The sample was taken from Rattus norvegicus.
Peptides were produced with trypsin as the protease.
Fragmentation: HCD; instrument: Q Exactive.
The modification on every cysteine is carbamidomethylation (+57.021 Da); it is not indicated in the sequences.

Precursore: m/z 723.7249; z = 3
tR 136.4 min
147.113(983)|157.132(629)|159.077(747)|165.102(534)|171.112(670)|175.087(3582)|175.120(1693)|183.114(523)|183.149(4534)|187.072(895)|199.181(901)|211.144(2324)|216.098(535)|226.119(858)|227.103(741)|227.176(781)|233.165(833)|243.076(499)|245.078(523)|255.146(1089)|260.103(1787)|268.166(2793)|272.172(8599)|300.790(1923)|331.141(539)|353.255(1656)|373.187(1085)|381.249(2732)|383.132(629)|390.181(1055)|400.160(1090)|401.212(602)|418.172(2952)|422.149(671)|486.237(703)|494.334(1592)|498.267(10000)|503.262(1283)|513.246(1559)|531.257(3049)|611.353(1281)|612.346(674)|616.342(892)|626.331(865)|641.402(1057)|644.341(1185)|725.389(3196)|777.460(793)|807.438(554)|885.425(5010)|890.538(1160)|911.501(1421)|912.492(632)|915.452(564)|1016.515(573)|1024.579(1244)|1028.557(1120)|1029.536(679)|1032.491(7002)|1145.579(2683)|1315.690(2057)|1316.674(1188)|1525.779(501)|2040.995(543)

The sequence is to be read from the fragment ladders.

Since the precursor at m/z 723.7249 has charge 3+, its neutral mass is 2168.153 Da.

y series, C-terminal end first, starting from the mass of water plus a proton (19.018):
y1 175.120: +156.102 = R
y2 272.172: +97.052 = P
y3 401.212: +129.040 = E
y4 498.267: +97.055 = P
y5 611.353: +113.086 = L/I
y6 725.389: +114.036 = N
y7 885.425: +160.036 = C(+57.02)
y8 1032.491: +147.066 = F
y9 1145.579: +113.088 = L/I
y11 1315.690: +170.111 = a gap that fits A + V, or G + L/I (order open)
The gap from the last y ion to the whole peptide (MH+) is 853.47, which corresponds to a stretch of undetermined residues

b series, reading in from the N-terminus, initial value a proton (1.007):
b2 159.077: +158.070 = a gap that fits A + S, or G + T (order open)
b3 216.098: +57.021 = G
b 418.172: +202.074 = a gap that fits A + M, or D + S (order open)
b 531.257: +113.085 = L/I
b 644.341: +113.084 = L/I
b 911.501: +267.160 = a stretch of undetermined residues
b 1024.579: +113.078 = L/I

Between the cleavages of b 644.341 and y 1315.690, by the precursor mass: 210.14 = a gap that fits L/I + P (order open)
Between the cleavages of b 911.501 and y 1315.690, by the precursor mass: 57.02 = G

Putting the steps together: {158.070}G{202.074}LL{210.14}GLLFCNLPEPR. This is not a full sequence. I and L are not distinguished.

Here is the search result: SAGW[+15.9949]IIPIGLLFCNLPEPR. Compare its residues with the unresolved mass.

- SA: calculated 158.069, observed 158.070
- W[+15.9949]: calculated 202.074, observed 202.074
- PI: calculated 210.137, observed 210.14
Whole peptide: calculated 2168.145 Da, measured 2168.153.

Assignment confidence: very likely
Peak assignments:
* 175.120 = y1
* 272.172 = y2
* 401.212 = y3
* 498.267 = y4
* 611.353 = y5
* 725.389 = y6
* 885.425 = y7
* 1032.491 = y8
* 1145.579 = y9
* 1315.690 = y11
* 159.077 = b2
* 216.098 = b3
* 418.172 = b4
* 531.257 = b5
* 644.341 = b6
* 911.501 = b9
* 1024.579 = b10
* 255.146 = y2-NH3
* 400.160 = b4-H2O
* 513.246 = b5-H2O
* 626.331 = b6-H2O
* 390.181 = a4
* 503.262 = a5
* 616.342 = a6
* 171.112 = internal-IG
* 183.149 = internal-IP-CO
* 199.181 = internal-II-CO
* 211.144 = internal-IP
* 227.103 = internal-PE
* 227.176 = internal-II
* 260.103 = internal-GW[+15.9949]
* 268.166 = internal-PIG
* 331.141 = internal-AGW[+15.9949]
* 373.187 = internal-GW[+15.9949]I
* 381.249 = internal-IPIG
* 422.149 = internal-FCN
* 494.334 = internal-PIGLL
* 641.402 = internal-PIGLLF